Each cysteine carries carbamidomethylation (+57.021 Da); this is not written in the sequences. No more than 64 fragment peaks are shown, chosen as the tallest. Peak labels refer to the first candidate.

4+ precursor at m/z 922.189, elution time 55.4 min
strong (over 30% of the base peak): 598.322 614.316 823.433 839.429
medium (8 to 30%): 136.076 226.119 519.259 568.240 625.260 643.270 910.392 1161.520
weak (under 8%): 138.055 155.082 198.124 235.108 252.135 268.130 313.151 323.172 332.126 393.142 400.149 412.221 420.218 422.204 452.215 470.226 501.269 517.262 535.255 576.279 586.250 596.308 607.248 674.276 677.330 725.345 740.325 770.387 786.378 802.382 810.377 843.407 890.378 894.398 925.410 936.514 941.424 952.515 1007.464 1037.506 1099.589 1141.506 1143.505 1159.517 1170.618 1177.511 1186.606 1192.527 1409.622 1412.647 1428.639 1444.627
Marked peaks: y4 = 517.262, y5 +P = 614.316, y7 +PQ = 839.429, y7^2+ = 420.218, y8 +L = 952.515, y9 +F = 1099.589, y10 +S = 1186.606, b7 = 586.250, b8 +G = 643.270, b9 +P = 740.325, b11 +P[Oxidation]G = 910.392, b14 +PPG = 1161.520, b17 +PP[Oxidation]G = 1428.639, y5-18 = 596.308, y6-17 = 725.345, b5-18 = 400.149, b7-18 = 568.240, b8-18 = 625.260, b14-18 = 1143.505, int(GP) = 155.082, int(PQ-28) = 198.124, int(PQ) = 226.119, int(FS) = 235.108, int(GPP) = 252.135, int(GPP[Oxidation]) = 268.130, int(SGPA) = 313.151, int(PQP) = 323.172, int(GGYD) = 393.142, int(P[Oxidation]GPPG) = 422.204, int(PP[Oxidation]GPPG) = 519.259, imm Y = 136.076
Best candidate: TGDSGPAGPP[Oxidation]GPPGPP[Oxidation]GPPGPPSGGYDFSFLPQPP[Oxidation]QEK
ID confidence: 10%
Close rivals: TGDSGPAGPP[Oxidation]GPPGPPGPP[Oxidation]GPPSGGYDFSFLPQPP[Oxidation]QEK (confidence 10%); TGDSGPAGPPGPP[Oxidation]GPP[Oxidation]GPPGPPSGGYDFSFLPQPP[Oxidation]QEK (confidence 5%); TGDSGPAGPP[Oxidation]GPPGPP[Oxidation]GPPGPPSGGYDFSFLPQP[Oxidation]PQEK (confidence 5%)
Positional isomers that this scan does not fully resolve.
Observed mass: 3684.727 Da

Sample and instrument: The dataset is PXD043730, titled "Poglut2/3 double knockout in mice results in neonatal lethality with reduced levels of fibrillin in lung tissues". Organism: Mus musculus. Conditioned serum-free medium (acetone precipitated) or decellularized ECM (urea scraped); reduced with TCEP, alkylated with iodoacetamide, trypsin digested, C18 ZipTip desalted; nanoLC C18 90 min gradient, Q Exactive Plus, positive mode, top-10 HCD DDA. For digestion, trypsin was used. Ion dissociation was performed by HCD.